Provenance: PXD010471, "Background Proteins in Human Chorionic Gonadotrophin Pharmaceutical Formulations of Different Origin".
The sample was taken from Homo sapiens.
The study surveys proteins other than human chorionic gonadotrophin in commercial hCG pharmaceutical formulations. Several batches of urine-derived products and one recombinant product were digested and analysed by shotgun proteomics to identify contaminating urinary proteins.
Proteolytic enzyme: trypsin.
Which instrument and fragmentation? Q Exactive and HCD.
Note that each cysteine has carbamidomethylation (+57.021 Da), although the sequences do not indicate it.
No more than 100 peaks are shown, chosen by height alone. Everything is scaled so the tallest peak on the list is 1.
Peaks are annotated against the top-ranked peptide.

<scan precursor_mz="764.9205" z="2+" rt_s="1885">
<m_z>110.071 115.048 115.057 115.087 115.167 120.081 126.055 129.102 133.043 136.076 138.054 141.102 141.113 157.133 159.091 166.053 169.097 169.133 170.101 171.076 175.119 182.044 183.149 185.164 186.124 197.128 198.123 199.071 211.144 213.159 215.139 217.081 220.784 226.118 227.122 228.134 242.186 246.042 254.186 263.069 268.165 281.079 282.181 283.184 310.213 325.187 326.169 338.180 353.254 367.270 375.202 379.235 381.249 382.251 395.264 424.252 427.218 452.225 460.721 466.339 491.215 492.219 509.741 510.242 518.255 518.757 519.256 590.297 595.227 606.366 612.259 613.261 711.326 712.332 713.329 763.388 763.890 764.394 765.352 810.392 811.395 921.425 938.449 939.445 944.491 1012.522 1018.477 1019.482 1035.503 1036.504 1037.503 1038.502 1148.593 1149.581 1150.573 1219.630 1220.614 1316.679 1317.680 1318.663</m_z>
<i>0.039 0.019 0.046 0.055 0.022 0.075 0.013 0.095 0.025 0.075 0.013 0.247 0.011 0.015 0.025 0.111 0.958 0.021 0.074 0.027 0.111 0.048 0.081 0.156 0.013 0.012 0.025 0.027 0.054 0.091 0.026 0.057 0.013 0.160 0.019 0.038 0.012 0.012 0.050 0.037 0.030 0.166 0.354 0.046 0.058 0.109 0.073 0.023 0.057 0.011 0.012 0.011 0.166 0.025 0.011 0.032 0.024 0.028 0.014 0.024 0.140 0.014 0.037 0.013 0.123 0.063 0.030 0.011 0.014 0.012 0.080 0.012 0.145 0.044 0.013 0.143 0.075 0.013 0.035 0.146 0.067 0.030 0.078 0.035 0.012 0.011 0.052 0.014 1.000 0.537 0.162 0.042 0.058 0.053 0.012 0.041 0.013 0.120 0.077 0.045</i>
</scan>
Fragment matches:
- y8, 1035.503
- internal-PA, 169.097
- y8 M+1, 1036.504
- internal-LPA, 282.181
- internal-PA-CO, 141.102
- b4, 381.249
- y8 M+2, 1037.503
- internal-PQ, 226.118
- a2, 185.164
- y6, 810.392
- y5, 711.326
- y8²⁺, 518.255
- y11, 1316.679
- y1, 175.119
- internal-PQV, 325.187
- b2, 213.159
- internal-LP-CO, 183.149
- y4, 612.259
- y7, 938.449
- y11 M+1, 1317.680
- imm Y, 136.076
- internal-PA M+1, 170.101
- y6 M+1, 811.395
- y8²⁺ M+1, 518.757
- y9, 1148.593
- b3, 310.213
- a4, 353.254
- internal-LP, 211.144
- y8-NH3, 1018.477
- internal-LPA M+1, 283.184
- y5 M+1, 712.332
- y8 M+3, 1038.502
- y10, 1219.630
- internal-QV, 228.134
- y8-NH3²⁺, 509.741
- y7 M+1, 939.445
- internal-PQVV, 424.252
- y7-NH3, 921.425
- y8²⁺ M+2, 519.256
- y3, 452.225
- imm C(cam), 133.043
- internal-PQ-CO, 198.123
- b4 M+1, 382.251
- y2, 338.180
- internal-PQ M+1, 227.122
- y4-NH3, 595.227
- y8-NH3 M+1, 1019.482
- y8-NH3²⁺ M+1, 510.242
- y5 M+2, 713.329
- y4 M+1, 613.261
- internal-PALP, 379.235
- internal-LPAL, 395.264
Proposed peptides:
1. VLPALPQVVCNYR - very strong
Elemental formula: C69H113N19O18S
Error: +2.1 ppm
Explained intensity: 77%
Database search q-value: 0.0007
Precursor neutral mass: 1527.826 Da
Termini: one end was not made by the enzyme
Order not fixed by the main ion series: V1-L2